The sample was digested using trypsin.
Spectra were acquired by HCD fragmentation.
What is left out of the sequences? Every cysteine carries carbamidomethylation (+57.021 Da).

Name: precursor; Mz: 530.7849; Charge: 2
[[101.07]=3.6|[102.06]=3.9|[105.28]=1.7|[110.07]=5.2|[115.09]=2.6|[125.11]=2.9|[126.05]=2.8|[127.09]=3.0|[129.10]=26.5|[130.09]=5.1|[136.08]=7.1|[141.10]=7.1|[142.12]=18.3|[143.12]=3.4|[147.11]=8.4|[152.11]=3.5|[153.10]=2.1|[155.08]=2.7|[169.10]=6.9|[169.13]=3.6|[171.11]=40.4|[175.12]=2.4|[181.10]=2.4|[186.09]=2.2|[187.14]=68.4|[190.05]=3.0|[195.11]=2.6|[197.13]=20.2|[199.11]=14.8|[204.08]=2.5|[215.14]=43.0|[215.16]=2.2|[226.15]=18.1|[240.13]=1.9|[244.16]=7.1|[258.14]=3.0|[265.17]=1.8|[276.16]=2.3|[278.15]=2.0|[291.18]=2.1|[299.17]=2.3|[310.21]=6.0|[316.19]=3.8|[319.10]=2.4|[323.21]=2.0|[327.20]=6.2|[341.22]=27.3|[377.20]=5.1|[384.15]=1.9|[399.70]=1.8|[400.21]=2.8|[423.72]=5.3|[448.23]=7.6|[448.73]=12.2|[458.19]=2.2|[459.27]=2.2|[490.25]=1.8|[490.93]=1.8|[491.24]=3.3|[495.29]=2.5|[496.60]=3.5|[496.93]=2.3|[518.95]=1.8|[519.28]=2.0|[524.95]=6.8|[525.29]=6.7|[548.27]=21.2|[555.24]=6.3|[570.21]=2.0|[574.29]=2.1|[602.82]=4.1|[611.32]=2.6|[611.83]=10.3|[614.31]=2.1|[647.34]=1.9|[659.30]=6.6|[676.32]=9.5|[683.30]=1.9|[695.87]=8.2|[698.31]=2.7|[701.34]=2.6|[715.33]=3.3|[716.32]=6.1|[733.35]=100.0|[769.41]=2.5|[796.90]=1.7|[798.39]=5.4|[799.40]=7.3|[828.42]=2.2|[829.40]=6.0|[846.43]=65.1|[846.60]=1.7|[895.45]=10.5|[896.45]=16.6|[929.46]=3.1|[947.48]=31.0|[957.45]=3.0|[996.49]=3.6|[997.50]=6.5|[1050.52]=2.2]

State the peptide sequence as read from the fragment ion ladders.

Precursor m/z 530.7849 at 2+ works out to 1059.555 Da neutral mass.

y ladder as read from the C-terminus, with water plus a proton (19.018) as the base:
y1 147.11: +128.09 = K
y2 276.16: +129.05 = E
y3 377.20: +101.04 = T
y4 491.24: +114.04 = N
y5 548.27: +57.03 = G
y6 676.32: +128.05 = Q
y7 733.35: +57.03 = G
y8 846.43: +113.08 = L/I
y9 947.48: +101.05 = T
From the final y ion to the whole peptide (MH+): 113.08 = L/I

Spectrum assigned to ITIGQGNTEK (calc. 1059.556 Da). These steps cannot tell L from I.

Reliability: 99%
Ion assignments:
733.35: y7
187.14: a2
846.43: y8
215.14: b2
171.11: internal IG
947.48: y9
129.10: y1-H2O
548.27: y5
197.13: b2-H2O
896.45: b9-H2O
676.32: y6
147.11: y1
659.30: y6-NH3
716.32: y7-NH3
829.40: y8-NH3
310.21: b3-H2O
423.72: y8++
377.20: y3
130.09: y1-NH3
102.06: Imm-E
101.07: Imm-Q
143.12: internal IG-CO
715.33: y7-H2O
491.24: y4
929.46: y9-H2O
258.14: y2-H2O
495.29: b5-H2O
299.17: internal IGQ
276.16: y2
186.09: internal GQ
828.42: y8-H2O
Probable co-eluting peptide: TPPAPKTPPSSGEPPK/3 at m/z 529.95, with b2 199.11, y2 244.16, y3 341.22, y6 614.31, y7 701.34, y8 798.39, y9 895.45